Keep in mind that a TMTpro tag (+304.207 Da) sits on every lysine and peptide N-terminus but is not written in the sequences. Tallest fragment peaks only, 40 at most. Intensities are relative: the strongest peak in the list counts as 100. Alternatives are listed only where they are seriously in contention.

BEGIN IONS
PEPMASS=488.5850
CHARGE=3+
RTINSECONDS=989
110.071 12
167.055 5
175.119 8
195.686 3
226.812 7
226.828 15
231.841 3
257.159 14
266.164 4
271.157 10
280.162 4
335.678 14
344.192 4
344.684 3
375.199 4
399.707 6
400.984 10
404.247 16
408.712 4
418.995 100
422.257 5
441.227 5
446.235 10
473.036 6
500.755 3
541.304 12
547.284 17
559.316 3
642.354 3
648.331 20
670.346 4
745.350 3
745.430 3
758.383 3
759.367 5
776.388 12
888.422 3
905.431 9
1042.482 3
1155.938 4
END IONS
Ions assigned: none
ID: no confident match
Measured neutral mass: 1462.733 Da

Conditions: The proteins were cleaved with trypsin. Tandem mass spectra were obtained on Orbitrap Fusion Lumos.